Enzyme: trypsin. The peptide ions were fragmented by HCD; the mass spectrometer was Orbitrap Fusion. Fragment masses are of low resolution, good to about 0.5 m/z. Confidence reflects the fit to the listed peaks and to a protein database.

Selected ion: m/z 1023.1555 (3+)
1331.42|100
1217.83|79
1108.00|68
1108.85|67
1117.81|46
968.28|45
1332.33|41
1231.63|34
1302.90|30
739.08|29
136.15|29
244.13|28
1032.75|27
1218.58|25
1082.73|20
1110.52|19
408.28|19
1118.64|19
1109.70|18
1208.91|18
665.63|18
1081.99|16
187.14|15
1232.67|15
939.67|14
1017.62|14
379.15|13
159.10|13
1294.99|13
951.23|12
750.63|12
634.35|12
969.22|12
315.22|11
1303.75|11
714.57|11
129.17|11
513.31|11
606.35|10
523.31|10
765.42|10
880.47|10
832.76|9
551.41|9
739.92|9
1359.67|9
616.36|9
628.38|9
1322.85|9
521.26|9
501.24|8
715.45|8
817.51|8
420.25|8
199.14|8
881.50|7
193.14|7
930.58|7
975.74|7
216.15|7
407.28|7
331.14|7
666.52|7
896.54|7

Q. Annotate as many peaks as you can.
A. 408.28 y4, 523.31 y5, 765.42 y7, 880.47 y8, 1110.52 y10, 939.67 y17++, 968.28 y18++, 1032.75 y19++, 1081.99 y20++, 1117.81 y21++, 1217.83 y23++, 1302.90 y25++, 1331.42 y26++, 187.14 b2, 244.13 b3, 407.28 b4, 521.26 b6, 634.35 b7, 129.17 y1-H2O, 930.58 y17-H2O++, 616.36 b7-H2O, 159.10 a2, 216.15 a3, 606.35 a7, 1208.91 b24++ or y23-H2O++, 136.15 Imm-Y

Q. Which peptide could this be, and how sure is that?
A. DAGYGGISLAVEGPSKVDIQTEDLEDGTCK (confident, 99%)

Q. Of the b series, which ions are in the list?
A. b2, b3, b4, b6 and b7.

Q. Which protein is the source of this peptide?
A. Filamin-B (Flnb, Q80X90), residues 2029 to 2058.

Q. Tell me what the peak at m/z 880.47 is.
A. The peak at m/z 880.47 is the ion y8, which here means the last 8 residues (DLEDGTCK), charge 1+.